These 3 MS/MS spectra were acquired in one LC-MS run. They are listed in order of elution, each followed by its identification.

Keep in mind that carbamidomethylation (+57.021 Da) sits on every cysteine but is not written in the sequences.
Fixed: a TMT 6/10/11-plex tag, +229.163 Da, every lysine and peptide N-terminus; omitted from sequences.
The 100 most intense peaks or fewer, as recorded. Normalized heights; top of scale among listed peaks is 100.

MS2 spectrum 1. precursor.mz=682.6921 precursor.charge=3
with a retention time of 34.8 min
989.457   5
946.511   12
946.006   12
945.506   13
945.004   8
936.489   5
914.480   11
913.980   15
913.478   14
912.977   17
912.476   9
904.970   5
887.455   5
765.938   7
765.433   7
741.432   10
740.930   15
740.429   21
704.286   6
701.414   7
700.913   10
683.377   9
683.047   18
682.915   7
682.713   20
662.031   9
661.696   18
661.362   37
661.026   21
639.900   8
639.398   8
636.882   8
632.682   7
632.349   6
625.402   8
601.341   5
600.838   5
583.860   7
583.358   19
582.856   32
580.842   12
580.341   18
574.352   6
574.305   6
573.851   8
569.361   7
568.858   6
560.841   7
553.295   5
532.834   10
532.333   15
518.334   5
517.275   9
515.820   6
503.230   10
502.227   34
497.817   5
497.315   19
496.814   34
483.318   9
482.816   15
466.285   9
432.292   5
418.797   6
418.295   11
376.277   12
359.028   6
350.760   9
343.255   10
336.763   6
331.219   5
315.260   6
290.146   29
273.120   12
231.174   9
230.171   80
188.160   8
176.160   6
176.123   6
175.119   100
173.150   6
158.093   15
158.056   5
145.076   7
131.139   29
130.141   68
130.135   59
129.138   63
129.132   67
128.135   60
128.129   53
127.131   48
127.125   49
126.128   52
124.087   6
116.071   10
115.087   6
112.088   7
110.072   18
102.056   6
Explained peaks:
y1 +R: 175.12
y2 +D: 290.15
b1 +L: 343.26
b2^2 +K: 350.76
b3^2 +Y: 432.29
b4^2 +E: 496.81
b5^2 +A: 532.33
b6^2 +T: 582.86
b7^2 +I: 639.40
b9^2 +SD: 740.43
y1-NH3: 158.09
y2-NH3: 273.12
y4-CH4SO: 502.23
y6-CH4SO: 704.29
y9-CH4SO: 989.46
b6-H2O^2: 573.85
a1: 315.26
parent-CH4SO^3: 661.03
imm E: 102.06
imm R-NH3: 112.09
whole tag: 230.17
tag reporter: 126.13
tag reporter: 127.13
tag reporter: 127.13
tag reporter: 128.13
tag reporter: 128.14
tag reporter: 129.13
tag reporter: 129.14
tag reporter: 130.14
tag reporter: 130.14
tag reporter: 131.14
y1+i: 176.12
whole tag+i: 231.17
b4^2+i: 497.32
b4^2+2i: 497.82
y4-CH4SO+i: 503.23
b5^2+i: 532.83
b6-H2O^2+i: 574.35
b6^2+i: 583.36
b6^2+2i: 583.86
b7^2+i: 639.90
parent-CH4SO^3+i: 661.36
parent-CH4SO^3+2i: 661.70
parent-CH4SO^3+3i: 662.03
b9^2+i: 740.93
b9^2+2i: 741.43
Possible peptides:
- LKYEATISDM(+15.99)EDR selected as M+1	99%

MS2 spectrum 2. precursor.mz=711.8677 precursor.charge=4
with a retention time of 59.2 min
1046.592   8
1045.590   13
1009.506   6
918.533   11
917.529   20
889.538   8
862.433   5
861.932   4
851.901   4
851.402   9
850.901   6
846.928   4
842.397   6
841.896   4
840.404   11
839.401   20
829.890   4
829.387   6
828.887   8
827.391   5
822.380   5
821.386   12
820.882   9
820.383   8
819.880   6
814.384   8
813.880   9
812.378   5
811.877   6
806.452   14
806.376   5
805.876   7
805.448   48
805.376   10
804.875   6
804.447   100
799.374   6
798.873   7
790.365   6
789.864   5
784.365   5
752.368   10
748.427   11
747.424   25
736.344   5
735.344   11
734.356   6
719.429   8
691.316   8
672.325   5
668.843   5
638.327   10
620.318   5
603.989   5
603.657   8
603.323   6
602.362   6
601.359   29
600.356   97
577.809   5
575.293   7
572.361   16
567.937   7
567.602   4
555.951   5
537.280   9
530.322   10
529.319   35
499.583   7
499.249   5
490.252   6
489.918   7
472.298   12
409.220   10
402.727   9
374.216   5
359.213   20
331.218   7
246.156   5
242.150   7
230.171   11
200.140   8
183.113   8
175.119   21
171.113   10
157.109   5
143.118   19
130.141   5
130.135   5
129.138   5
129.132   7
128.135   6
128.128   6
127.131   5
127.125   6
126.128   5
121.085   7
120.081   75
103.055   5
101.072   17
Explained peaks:
y1 +R: 175.12
y2 +A: 246.16
y3 +Y: 409.22
y4 +Q: 537.28
y5 +T: 638.33
y6 +N: 752.37
y7 +S: 839.40
y9 +GL: 1009.51
y16^2: 850.90
b1 +E: 359.21
b2 +L: 472.30
b3 +G: 529.32
b4 +A: 600.36
b5 +F: 747.42
b6 +G: 804.45
b7 +L: 917.53
b8 +Q: 1045.59
y1-H2O: 157.11
y5-H2O: 620.32
y6-H2O: 734.36
y6-NH3: 735.34
y7-H2O: 821.39
y7-NH3: 822.38
y16-H2O^2: 841.90
a1: 331.22
a4: 572.36
a5: 719.43
a7: 889.54
internal LG-CO: 143.12
internal LG: 171.11
internal LQ: 242.15
imm Q: 101.07
imm F: 120.08
whole tag: 230.17
tag reporter: 126.13
tag reporter: 127.13
tag reporter: 127.13
tag reporter: 128.13
tag reporter: 128.14
tag reporter: 129.13
tag reporter: 129.14
tag reporter: 130.14
tag reporter: 130.14
imm F+i: 121.09
b3+i: 530.32
b4+i: 601.36
b4+2i: 602.36
y6-NH3+i: 736.34
b5+i: 748.43
b6+i: 805.45
b6+2i: 806.45
y7+i: 840.40
y16-H2O^2+i: 842.40
y16^2+i: 851.40
y16^2+2i: 851.90
b7+i: 918.53
b8+i: 1046.59
Possible peptides:
- ELGAFGLQVPSELGGLGLSNTQYAR with a calcium ion in place of two protons (+37.947 Da) (unlocalised)	90%

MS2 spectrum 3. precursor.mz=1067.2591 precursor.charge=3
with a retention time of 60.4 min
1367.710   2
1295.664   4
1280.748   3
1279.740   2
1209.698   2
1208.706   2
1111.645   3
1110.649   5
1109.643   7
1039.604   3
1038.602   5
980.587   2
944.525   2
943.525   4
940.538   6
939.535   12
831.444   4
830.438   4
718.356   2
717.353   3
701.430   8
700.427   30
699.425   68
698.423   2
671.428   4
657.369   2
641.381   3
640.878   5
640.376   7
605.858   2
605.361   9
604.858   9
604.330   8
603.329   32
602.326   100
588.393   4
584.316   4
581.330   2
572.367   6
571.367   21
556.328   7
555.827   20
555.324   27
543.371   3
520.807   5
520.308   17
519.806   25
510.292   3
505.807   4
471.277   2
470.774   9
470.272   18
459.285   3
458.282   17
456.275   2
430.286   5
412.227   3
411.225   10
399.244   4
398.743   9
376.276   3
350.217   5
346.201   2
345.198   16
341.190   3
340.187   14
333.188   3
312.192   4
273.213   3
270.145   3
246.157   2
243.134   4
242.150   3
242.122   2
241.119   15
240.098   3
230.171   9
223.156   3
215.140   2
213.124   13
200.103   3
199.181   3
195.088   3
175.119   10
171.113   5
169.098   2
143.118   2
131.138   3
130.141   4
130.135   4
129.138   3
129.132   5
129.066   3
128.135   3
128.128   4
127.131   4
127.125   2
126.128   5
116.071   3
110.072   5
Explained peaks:
y1 +R: 175.12
y2 +A: 246.16
y3 +S: 333.19
y6 +PAT: 602.33
y7 +D: 717.35
y8 +I: 830.44
y9 +I: 943.53
y13: 1295.66
b1 +D: 345.20
b2 +L: 458.28
b3 +L: 571.37
b4 +Q: 699.43
b6 +PE(+14.02): 939.54
b7 +V: 1038.60
b8 +A: 1109.64
b9 +V: 1208.71
b10 +A: 1279.74
y6-H2O: 584.32
a2: 430.29
a3: 543.37
a4: 671.43
internal AG: 129.07
internal VA-CO: 143.12
internal PA: 169.10
internal VA: 171.11
internal GH: 195.09
internal AQ: 200.10
internal PE(+14.02)-CO: 213.12
internal E(+14.02)V-CO: 215.14
internal PE(+14.02): 241.12
internal LQ: 242.15
internal E(+14.02)V: 243.13
internal PAT: 270.15
internal PE(+14.02)V: 340.19
internal PE(+14.02)VA: 411.23
internal PE(+14.02)VAV: 510.29
internal PE(+14.02)VAVA: 581.33
imm H: 110.07
whole tag: 230.17
tag reporter: 126.13
tag reporter: 127.13
tag reporter: 127.13
tag reporter: 128.13
tag reporter: 128.14
tag reporter: 129.13
tag reporter: 129.14
tag reporter: 130.14
tag reporter: 130.14
tag reporter: 131.14
internal PE(+14.02)+i: 242.12
internal PE(+14.02)V+i: 341.19
b1+i: 346.20
internal PE(+14.02)VA+i: 412.23
b2+i: 459.29
b3+i: 572.37
y6+i: 603.33
y6+2i: 604.33
b4+i: 700.43
b4+2i: 701.43
y7+i: 718.36
y8+i: 831.44
b6+i: 940.54
y9+i: 944.53
b7+i: 1039.60
b8+i: 1110.65
b8+2i: 1111.65
b10+i: 1280.75
Possible peptides:
- DLLQPE(+14.02)VAVALLEAQAGTGHIIDPATSAR	90%

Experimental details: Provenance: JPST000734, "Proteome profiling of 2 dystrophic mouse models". Taxonomy: Mus musculus. The sample: strain: C57BL/6 background; material: tibialis anterior muscle; health: mixed: healthy and Duchenne muscular dystrophy models; multiplexed genotypes: wild type, mdx, mdx52 (3 mice each); fraction: IEF fraction 43. enzyme=trypsin. MS2 spectra: HCD, acquired on Q Exactive.